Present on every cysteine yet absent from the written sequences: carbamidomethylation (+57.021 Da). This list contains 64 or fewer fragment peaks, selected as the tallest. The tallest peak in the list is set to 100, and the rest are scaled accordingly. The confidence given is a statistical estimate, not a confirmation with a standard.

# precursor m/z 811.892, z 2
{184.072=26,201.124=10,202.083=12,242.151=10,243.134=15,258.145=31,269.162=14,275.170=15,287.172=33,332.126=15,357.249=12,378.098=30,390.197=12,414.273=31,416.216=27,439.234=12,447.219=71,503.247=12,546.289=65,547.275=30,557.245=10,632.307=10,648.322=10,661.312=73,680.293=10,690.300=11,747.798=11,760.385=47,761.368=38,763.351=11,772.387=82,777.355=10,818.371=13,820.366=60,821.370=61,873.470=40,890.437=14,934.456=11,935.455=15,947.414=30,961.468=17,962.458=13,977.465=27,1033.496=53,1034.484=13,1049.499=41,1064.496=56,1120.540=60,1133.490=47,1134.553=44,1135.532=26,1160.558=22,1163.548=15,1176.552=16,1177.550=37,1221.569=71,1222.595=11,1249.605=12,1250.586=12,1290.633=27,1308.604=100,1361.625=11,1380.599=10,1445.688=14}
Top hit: GSGLSSTCIVDVGDQK (99%)
Modifications: only the fixed ones
Chemical formula: C65H111N19O27S
Taxon: Homo sapiens
Stretches of unproven order: G1-G3, Q15-K16
Fragment ions:
  1308.604 y12
  661.312 y6
  1221.569 y11
  447.219 y4
  546.289 y5
  1033.496 y9
  760.385 y7
  1134.553 y10
  873.470 y8
  258.145 y2-NH3
  184.072 b3-H2O
  1176.552 b12
  275.170 y2
  962.458 b10
  202.083 b3
  390.197 y3

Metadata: Material from Homo sapiens was analysed. Sample conditions: run type: fraction series; material: cell lysate tryptic digest; method: 2D SCX-RP UHPLC-MS/MS, long gradients; fraction: SCX 10 mM salt step. Fragmentation was done with HCD.